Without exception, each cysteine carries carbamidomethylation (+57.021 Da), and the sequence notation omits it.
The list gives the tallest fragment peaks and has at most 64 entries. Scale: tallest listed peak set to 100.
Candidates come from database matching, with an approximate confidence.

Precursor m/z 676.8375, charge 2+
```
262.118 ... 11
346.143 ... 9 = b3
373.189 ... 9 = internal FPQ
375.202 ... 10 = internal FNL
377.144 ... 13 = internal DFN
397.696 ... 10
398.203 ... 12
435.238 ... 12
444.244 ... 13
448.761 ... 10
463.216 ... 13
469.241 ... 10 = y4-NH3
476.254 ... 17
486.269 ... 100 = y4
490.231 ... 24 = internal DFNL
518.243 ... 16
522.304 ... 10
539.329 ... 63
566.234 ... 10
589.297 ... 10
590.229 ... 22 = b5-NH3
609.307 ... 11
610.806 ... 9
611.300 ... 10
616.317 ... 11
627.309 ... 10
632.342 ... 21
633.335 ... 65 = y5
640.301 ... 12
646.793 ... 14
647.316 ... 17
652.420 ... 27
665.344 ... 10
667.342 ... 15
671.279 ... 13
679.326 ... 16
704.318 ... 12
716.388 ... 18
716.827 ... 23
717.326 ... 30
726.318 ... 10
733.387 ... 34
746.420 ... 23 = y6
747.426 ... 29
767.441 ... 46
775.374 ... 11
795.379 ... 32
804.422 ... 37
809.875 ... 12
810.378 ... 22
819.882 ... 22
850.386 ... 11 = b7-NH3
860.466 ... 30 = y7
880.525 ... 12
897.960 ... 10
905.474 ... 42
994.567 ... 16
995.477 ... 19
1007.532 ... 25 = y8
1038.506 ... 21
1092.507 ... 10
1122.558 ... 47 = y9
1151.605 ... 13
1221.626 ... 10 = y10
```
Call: MVDFNLFPQNK
Match confidence: very strong
Modifications: none
Chemical formula: C62H93N15O17S
Monoisotopic mass: 1351.6595 Da
Precursor mass error: +0.7 ppm
Explained intensity: 32%
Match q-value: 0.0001
Residues whose order the peaks leave open: P8-K11

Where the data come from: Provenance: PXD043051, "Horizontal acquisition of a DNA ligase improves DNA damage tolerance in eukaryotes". The sample originates from Adineta vaga. Sample conditions: material: whole animal soluble protein extract. enzyme=trypsin. Spectra from timsTOF Pro.